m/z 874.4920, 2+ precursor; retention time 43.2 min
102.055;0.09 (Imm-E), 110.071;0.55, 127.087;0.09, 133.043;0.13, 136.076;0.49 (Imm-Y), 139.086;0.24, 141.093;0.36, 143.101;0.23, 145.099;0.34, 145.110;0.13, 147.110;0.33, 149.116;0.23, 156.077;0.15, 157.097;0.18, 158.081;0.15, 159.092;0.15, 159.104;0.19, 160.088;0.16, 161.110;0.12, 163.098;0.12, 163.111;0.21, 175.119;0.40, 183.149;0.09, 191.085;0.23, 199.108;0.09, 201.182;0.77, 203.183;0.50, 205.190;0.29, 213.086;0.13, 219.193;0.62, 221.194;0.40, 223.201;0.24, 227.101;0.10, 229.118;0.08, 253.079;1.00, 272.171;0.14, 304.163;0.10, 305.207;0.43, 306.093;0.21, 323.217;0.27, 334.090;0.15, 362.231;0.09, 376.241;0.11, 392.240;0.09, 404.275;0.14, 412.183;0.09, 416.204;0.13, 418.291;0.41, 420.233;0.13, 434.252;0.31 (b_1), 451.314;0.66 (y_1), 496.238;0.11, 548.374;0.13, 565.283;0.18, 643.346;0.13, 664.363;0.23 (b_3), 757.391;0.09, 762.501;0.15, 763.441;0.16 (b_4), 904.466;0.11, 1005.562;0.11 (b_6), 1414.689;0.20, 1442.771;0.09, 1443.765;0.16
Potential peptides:
  (+304.21)-EMVVLEYEK(+304.21) (90%)
Modifications: an iTRAQ 8-plex tag on the N-terminus and an iTRAQ 8-plex tag on K9; Theoretical neutral mass: 1746.9687 Da; Intensity explained: 14%; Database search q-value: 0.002; Source protein: Putative tyrosine-protein kinase BAZ1B (C7M84_013566, A0A3R7QI89); Position in protein: 1055-1063; Measured neutral mass: 1746.969 Da; Order not fixed by the main ion series: M2-V3, L5-E6, Y7-E8

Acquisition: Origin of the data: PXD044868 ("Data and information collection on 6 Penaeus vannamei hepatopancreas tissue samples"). Origin (species): Penaeus vannamei. Sample details: material: hepatopancreas; treatment: white spot syndrome virus infection; time: 12 h post infection. The proteins were cleaved with trypsin. Instrument: Q Exactive HF.